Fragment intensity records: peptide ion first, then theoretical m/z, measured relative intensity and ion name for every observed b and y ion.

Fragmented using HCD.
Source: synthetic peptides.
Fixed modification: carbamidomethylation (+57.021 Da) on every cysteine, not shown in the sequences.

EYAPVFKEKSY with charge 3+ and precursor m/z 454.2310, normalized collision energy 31
182.081; 25.0 (y1)
269.113; 12.0 (y2)
293.113; 6.0 (b2)
327.676; 2.0 (y5^2)
364.150; 1.0 (b3)
397.208; 7.0 (y3)
401.211; 7.0 (y6^2)
450.745; 11.0 (y7^2)
499.271; 100.0 (y8^2)
526.251; 8.0 (y4)
534.790; 38.0 (y9^2)
590.306; 2.0 (b10^2)
616.322; 1.0 (y10^2)
654.346; 12.0 (y5)
801.414; 29.0 (y6)
900.483; 10.0 (y7)
997.535; 2.0 (y8)

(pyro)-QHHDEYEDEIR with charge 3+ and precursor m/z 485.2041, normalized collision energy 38
175.119; 65.0 (y1)
193.582; 2.0 (b3^2)
249.098; 14.0 (b2)
251.096; 10.0 (b4^2)
288.203; 49.0 (y2)
315.617; 17.0 (b5^2)
386.157; 43.0 (b3)
417.246; 47.0 (y3)
501.184; 100.0 (b4)
532.273; 79.0 (y4)
630.227; 75.0 (b5)
661.315; 40.0 (y5)
793.290; 7.0 (b6)
824.378; 6.0 (y6)

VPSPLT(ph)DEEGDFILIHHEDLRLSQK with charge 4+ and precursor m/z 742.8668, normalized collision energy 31
147.113; 10.0 (y1)
197.128; 14.0 (b2)
275.171; 3.0 (y2)
284.160; 11.0 (b3)
372.740; 74.0 (y6^2)
381.213; 3.0 (b4)
421.558; 5.0 (y10^3)
430.253; 3.0 (y7^2)
459.253; 5.0 (y11^3)
494.297; 10.0 (b5)
496.948; 6.0 (y12^3)
534.642; 9.0 (y13^3)
563.304; 23.0 (y9^2)
583.665; 11.0 (y14^3)
622.007; 3.0 (y15^3)
631.834; 72.0 (y10^2)
641.015; 11.0 (y16^3)
688.376; 48.0 (y11^2)
744.473; 11.0 (y6)
744.918; 100.0 (y12^2)
765.385; 5.0 (y19^3)
790.338; 10.0 (b7)
801.460; 52.0 (y13^2)
859.500; 8.0 (y7)
874.994; 36.0 (y14^2)
895.769; 13.0 (y22^3)
919.381; 18.0 (b8)
922.429; 8.0 (b16^2)
924.780; 10.0 (y23^3)
932.507; 18.0 (y15^2)
961.018; 40.0 (y16^2)
988.542; 9.0 (y8)
1025.539; 17.0 (y17^2)
1048.423; 5.0 (b9)
1112.994; 9.0 (b19^2)
1125.601; 19.0 (y9)
1147.574; 6.0 (y19^2)
1220.472; 24.0 (b11)
1262.660; 8.0 (y10)
1367.540; 8.0 (b12)

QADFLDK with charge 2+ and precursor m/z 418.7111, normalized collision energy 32
147.113; 92.0 (y1)
200.103; 4.0 (b2)
261.650; 4.0 (y4^2)
262.140; 100.0 (y2)
375.224; 54.0 (y3)
522.292; 36.0 (y4)
637.319; 33.0 (y5)
690.309; 4.0 (b6)
708.356; 9.0 (y6)

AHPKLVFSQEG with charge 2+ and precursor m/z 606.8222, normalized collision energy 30
205.082; 4.0 (y2)
209.103; 100.0 (b2)
333.140; 2.0 (y3)
420.173; 3.0 (y4)
440.756; 2.0 (b8^2)
504.785; 4.0 (b9^2)
547.335; 3.0 (b5)
567.241; 3.0 (y5)
569.306; 5.0 (b10^2)
571.304; 2.0 (y10^2)
646.404; 9.0 (b6)
666.309; 2.0 (y6)
779.393; 1.0 (y7)
793.472; 7.0 (b7)
880.504; 4.0 (b8)
1004.541; 46.0 (y9)
1008.562; 6.0 (b9)

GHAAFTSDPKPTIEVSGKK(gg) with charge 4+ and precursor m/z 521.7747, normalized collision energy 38
195.088; 66.0 (b2)
261.156; 6.0 (y1)
266.125; 58.0 (b3)
337.162; 44.0 (b4)
338.166; 5.0 (b10^3)
389.251; 31.0 (y2)
446.272; 33.0 (y3)
484.230; 35.0 (b5)
488.277; 3.0 (y8^2)
533.304; 100.0 (y4)
585.278; 16.0 (b6)
605.796; 11.0 (b12^2)
632.373; 40.0 (y5)
649.377; 3.0 (y11^2)
662.338; 4.0 (b13^2)
672.310; 5.0 (b7)
761.415; 17.0 (y6)
787.337; 65.0 (b8)
874.499; 3.0 (y7)
884.390; 5.0 (b9)
1012.485; 4.0 (b10)
1072.600; 9.0 (y9)

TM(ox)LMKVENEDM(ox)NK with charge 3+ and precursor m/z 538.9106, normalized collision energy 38
147.113; 67.0 (y1)
249.090; 100.0 (b2)
261.156; 58.0 (y2)
362.174; 46.0 (b3)
408.191; 49.0 (y3)
425.214; 4.0 (b7^2)
493.215; 12.0 (b4)
523.218; 43.0 (y4)
561.758; 41.0 (y9^2)
627.279; 20.0 (y10^2)
652.261; 29.0 (y5)
683.821; 7.0 (y11^2)
720.378; 7.0 (b6)
757.338; 6.0 (y12^2)
766.304; 38.0 (y6)
849.421; 5.0 (b7)
895.346; 48.0 (y7)
994.415; 47.0 (y8)
1122.510; 15.0 (y9)
1253.550; 3.0 (y10)

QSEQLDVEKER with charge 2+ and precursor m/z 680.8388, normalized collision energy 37
175.119; 51.0 (y1)
216.098; 12.0 (b2)
304.162; 10.0 (y2)
345.140; 22.0 (b3)
432.257; 37.0 (y3)
561.299; 29.0 (y4)
660.367; 75.0 (y5)
775.394; 100.0 (y6)
888.479; 76.0 (y7)
1016.537; 40.0 (y8)
1145.580; 36.0 (y9)

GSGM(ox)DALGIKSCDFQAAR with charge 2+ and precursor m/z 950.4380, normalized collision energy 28
175.119; 21.4 (y1)
592.320; 64.3 (y5)
648.266; 21.4 (b7)
683.351; 14.3 (y12^2)
718.869; 71.4 (y13^2)
818.371; 21.4 (b9)
867.378; 21.4 (y7)
878.411; 21.4 (y16^2)
954.410; 85.7 (y8)
1082.505; 100.0 (y9)
1195.589; 14.3 (y10)
1252.610; 100.0 (y11)
1308.556; 21.4 (b13)
1365.694; 21.4 (y12)
1436.731; 14.3 (y13)

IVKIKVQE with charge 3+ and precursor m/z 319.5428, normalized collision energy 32
148.060; 100.0 (y1)
213.160; 23.5 (b2)
276.119; 19.8 (y2)
341.255; 95.1 (b3)
375.187; 17.3 (y3)
454.339; 19.8 (b4)
503.282; 30.9 (y4)
616.366; 44.4 (y5)
744.461; 12.3 (y6)

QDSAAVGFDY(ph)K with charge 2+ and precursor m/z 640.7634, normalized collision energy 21
147.113; 6.0 (y1)
244.093; 13.0 (b2)
331.125; 3.0 (b3)
390.142; 10.0 (y2)
402.162; 6.0 (b4)
473.199; 9.0 (b5)
475.705; 2.0 (y8^2)
505.169; 9.0 (y3)
519.221; 2.0 (y9^2)
572.267; 10.0 (b6)
629.289; 2.0 (b7)
652.238; 8.0 (y4)
709.259; 100.0 (y5)
808.328; 38.0 (y6)
879.365; 25.0 (y7)
891.384; 3.0 (b9)
950.402; 10.0 (y8)
1037.434; 17.0 (y9)
1152.461; 6.0 (y10)

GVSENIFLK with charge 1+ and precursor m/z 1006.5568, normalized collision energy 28
147.113; 10.0 (y1)
157.097; 2.0 (b2)
244.129; 5.0 (b3)
260.197; 11.0 (y2)
373.172; 6.0 (b4)
407.265; 100.0 (y3)
487.215; 26.0 (b5)
520.349; 30.0 (y4)
600.299; 61.0 (b6)
634.392; 34.0 (y5)
747.367; 50.0 (b7)
763.435; 13.0 (y6)
850.467; 32.0 (y7)
860.451; 31.0 (b8)

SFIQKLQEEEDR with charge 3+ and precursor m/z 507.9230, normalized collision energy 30
175.119; 18.6 (y1)
235.108; 55.8 (b2)
290.146; 16.3 (y2)
348.192; 4.7 (b3)
419.188; 11.6 (y3)
523.759; 67.4 (y8^2)
548.231; 20.9 (y4)
587.789; 39.5 (y9^2)
644.331; 100.0 (y10^2)
677.274; 37.2 (y5)
717.865; 7.0 (y11^2)
805.332; 44.2 (y6)
918.416; 62.8 (y7)
1046.511; 39.5 (y8)
1174.570; 2.3 (y9)